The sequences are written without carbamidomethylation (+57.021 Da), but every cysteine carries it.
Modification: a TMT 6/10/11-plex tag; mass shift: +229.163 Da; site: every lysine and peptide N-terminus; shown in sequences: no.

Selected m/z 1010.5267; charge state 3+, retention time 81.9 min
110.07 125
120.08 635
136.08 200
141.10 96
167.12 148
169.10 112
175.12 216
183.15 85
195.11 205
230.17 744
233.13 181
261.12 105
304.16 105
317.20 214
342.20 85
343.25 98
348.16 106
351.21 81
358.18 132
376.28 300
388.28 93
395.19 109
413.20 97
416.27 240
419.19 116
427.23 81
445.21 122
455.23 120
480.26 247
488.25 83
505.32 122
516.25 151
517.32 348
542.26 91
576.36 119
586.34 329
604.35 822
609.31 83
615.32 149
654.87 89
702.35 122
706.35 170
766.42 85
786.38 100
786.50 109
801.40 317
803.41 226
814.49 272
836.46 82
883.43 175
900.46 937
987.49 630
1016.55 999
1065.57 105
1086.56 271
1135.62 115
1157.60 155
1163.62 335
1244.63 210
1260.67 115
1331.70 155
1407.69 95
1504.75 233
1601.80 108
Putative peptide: SVTSPISDFPAPPPYSAVSPPPEAFSR
Match confidence: firm
Modified residues: only the fixed ones
Chemical formula: C137[13C]4H210N31[15N]O42
Bond coverage: 22 of 26
Protein's organism: Mus musculus
Precursor neutral mass: 3028.558 Da
Order not fixed by the main ion series: P5-I6, S7-D8, A24-S26
Fragment ions:
110.07 125 ?
120.08 635 immonium F
136.08 200 immonium Y
141.10 96 int(PA-CO)
167.12 148 int(PP-CO)
169.10 112 int(PA)
175.12 216 y1+
183.15 85 ?
195.11 205 int(PP)
230.17 744 intact tag
233.13 181 int(PY-CO)
261.12 105 int(PY)
304.16 105 ?
317.20 214 b1+
342.20 85 ?
343.25 98 ?
348.16 106 int(PYS)
351.21 81 ?
358.18 132 int(PPY)
376.28 300 ?
388.28 93 a2+
395.19 109 int(PPEA)
413.20 97 int(PISD)
416.27 240 b2+
419.19 116 int(PYSA)
427.23 81 ?
445.21 122 int(PPYS)
455.23 120 int(PPPY)
480.26 247 y4+
488.25 83 ?
505.32 122 ?
516.25 151 int(PPYSA)
517.32 348 b3+
542.26 91 int(PPPYS)
576.36 119 a4+
586.34 329 b4-H2O+
604.35 822 b4+
609.31 83 y5+
615.32 149 int(PPYSAV)
654.87 89 ?
702.35 122 ?
706.35 170 y6+
766.42 85 ?
786.38 100 y7-NH3+
786.50 109 a6+
801.40 317 y15++
803.41 226 y7+
814.49 272 b6+
836.46 82 ?
883.43 175 y8-NH3+
900.46 937 y8+
987.49 630 y9+
1016.55 999 b8+
1065.57 105 ?
1086.56 271 y10+
1135.62 115 a9+
1157.60 155 y11+
1163.62 335 b9+
1244.63 210 y12+
1260.67 115 b10+
1331.70 155 b11+
1407.69 95 y13+
1504.75 233 y14+
1601.80 108 y15+

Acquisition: The sample comes from Mus musculus. Sample details: material: skeletal muscle. Proteolysis: trypsin. The experiment used Q Exactive HF as its mass spectrometer.